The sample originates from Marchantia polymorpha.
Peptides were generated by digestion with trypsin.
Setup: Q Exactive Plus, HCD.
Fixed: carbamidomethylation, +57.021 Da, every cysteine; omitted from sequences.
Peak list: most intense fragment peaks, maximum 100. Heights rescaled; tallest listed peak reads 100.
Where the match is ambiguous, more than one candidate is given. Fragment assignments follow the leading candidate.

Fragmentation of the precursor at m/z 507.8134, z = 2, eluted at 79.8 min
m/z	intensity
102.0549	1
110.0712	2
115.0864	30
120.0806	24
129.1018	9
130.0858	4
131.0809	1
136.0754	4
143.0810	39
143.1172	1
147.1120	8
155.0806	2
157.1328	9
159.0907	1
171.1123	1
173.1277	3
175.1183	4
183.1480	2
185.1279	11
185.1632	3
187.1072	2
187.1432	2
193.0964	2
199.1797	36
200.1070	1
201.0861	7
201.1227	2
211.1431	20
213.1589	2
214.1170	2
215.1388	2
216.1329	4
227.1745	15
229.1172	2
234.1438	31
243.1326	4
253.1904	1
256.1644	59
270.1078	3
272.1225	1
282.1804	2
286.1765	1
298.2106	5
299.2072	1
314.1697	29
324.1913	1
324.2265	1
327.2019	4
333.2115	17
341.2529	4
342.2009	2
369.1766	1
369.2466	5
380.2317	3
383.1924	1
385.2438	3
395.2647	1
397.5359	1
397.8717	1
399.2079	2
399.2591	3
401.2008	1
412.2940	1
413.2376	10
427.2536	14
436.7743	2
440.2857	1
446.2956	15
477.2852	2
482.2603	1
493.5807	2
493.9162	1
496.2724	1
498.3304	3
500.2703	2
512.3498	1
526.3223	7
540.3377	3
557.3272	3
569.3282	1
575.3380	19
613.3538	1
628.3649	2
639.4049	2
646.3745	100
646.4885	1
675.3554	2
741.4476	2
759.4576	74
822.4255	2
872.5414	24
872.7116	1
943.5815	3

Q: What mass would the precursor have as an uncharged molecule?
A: Neutral mass: 1013.612 Da; formula: (m/z − 1.00728) × 2.

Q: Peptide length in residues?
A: It contains 10 residues.

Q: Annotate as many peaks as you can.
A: [(147.1120, "y1"), (234.1438, "y2"), (333.2115, "y3"), (446.2956, "y4"), (575.3380, "y5"), (646.3745, "y6"), (759.4576, "y7"), (380.2317, "y7^2+"), (872.5414, "y8"), (436.7743, "y8^2+"), (943.5815, "y9"), (143.0810, "b2"), (256.1644, "b3"), (369.2466, "b4"), (440.2857, "b5"), (569.3282, "b6"), (129.1018, "y1-H2O"), (130.0858, "y1-NH3"), (216.1329, "y2-H2O"), (557.3272, "y5-H2O"), (628.3649, "y6-H2O"), (741.4476, "y7-H2O"), (115.0864, "a2"), (341.2529, "a4"), (157.1328, "int(AL-CO)"), (185.1279, "int(AL)"), (185.1632, "int(LV-CO)"), (187.1072, "int(VS)"), (199.1797, "int(LL-CO)"), (201.0861, "int(AE)"), (213.1589, "int(LV)"), (215.1388, "int(EL-CO)"), (227.1745, "int(LL)"), (243.1326, "int(EL)"), (298.2106, "int(ALL)"), (314.1697, "int(LAE)"), (324.1913, "int(ELV-H2O)"), (342.2009, "int(ELV)"), (413.2376, "int(AELV)"), (427.2536, "int(LLAE)"), (102.0549, "imm(E)")]

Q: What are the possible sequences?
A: AALLAELVSK
Reliability: very high, 99%

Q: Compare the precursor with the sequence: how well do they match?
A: Since the calculated m/z is 507.8133, the error works out to +0.1 ppm.

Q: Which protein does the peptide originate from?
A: Eukaryotic translation initiation factor 3 subunit A (Mp_4g02610, A0AAF6B5K3), residues 373 to 382; it is shared, with other genes numbering 1.

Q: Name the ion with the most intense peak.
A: m/z 646.3745 = y6; the last 6 residues (AELVSK), charge 1+.

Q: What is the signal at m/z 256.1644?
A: For m/z 256.1644, the assignment is b3: the first 3 residues (AAL), charge 1+.